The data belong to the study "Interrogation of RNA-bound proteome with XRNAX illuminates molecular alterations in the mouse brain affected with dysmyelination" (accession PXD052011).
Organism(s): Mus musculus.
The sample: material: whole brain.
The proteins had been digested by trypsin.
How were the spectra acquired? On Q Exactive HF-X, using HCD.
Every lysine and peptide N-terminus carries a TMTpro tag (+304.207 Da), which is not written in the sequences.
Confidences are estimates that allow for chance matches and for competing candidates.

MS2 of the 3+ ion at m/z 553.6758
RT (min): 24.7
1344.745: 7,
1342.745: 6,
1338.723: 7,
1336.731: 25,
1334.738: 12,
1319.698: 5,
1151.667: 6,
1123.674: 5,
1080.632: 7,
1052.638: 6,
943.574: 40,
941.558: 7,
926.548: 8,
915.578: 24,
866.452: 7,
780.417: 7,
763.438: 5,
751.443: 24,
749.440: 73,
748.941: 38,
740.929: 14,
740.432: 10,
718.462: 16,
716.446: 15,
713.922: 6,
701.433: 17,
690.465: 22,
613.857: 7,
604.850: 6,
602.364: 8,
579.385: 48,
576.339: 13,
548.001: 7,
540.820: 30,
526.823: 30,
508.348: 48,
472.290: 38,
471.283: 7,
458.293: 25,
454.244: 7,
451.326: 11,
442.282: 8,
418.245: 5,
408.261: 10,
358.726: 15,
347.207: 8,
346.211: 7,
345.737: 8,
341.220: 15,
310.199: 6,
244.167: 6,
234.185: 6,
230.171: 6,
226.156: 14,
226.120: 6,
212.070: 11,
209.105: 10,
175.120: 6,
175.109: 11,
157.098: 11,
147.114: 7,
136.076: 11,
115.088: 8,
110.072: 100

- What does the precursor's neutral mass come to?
  Result 1658.006 Da; calc: (m/z − 1.00728) × 3.

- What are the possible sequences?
  RASVPQHAGK [99%]

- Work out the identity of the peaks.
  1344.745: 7 [n/a],
1342.745: 6 [n/a],
1338.723: 7 [n/a],
1336.731: 25 [n/a],
1334.738: 12 [n/a],
1319.698: 5 [n/a],
1151.667: 6 [b8],
1123.674: 5 [a8],
1080.632: 7 [b7],
1052.638: 6 [a7],
943.574: 40 [b6],
941.558: 7 [y6],
926.548: 8 [b6-NH3],
915.578: 24 [a6],
866.452: 7 [n/a],
780.417: 7 [n/a],
763.438: 5 [n/a],
751.443: 24 [n/a],
749.440: 73 [n/a],
748.941: 38 [n/a],
740.929: 14 [n/a],
740.432: 10 [n/a],
718.462: 16 [b4],
716.446: 15 [y4],
713.922: 6 [n/a],
701.433: 17 [b4-NH3],
690.465: 22 [a4],
613.857: 7 [n/a],
604.850: 6 [b9++],
602.364: 8 [b3-NH3],
579.385: 48 [y3],
576.339: 13 [b8++],
548.001: 7 [precursor-NH3+++],
540.820: 30 [b7++],
526.823: 30 [n/a],
508.348: 48 [y2],
472.290: 38 [b6++],
471.283: 7 [y6++],
458.293: 25 [n/a],
454.244: 7 [n/a],
451.326: 11 [y1],
442.282: 8 [n/a],
418.245: 5 [n/a],
408.261: 10 [b5++],
358.726: 15 [y4++],
347.207: 8 [n/a],
346.211: 7 [n/a],
345.737: 8 [n/a],
341.220: 15 [n/a],
310.199: 6 [b3++],
244.167: 6 [n/a],
234.185: 6 [n/a],
230.171: 6 [n/a],
226.156: 14 [n/a],
226.120: 6 [internal PQ],
212.070: 11 [n/a],
209.105: 10 [internal HA],
175.120: 6 [n/a],
175.109: 11 [n/a],
157.098: 11 [n/a],
147.114: 7 [n/a],
136.076: 11 [n/a],
115.088: 8 [n/a],
110.072: 100 [imm H]

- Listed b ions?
  b3, b4, b5, b6, b7, b8 and b9.

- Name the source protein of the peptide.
  Nucleolar and coiled-body phosphoprotein 1 (Nolc1, E9Q5C9), residues 114 to 123.

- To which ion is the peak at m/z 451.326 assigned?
  mz=451.326; ion=y1; description=the last residue (K), charge 1+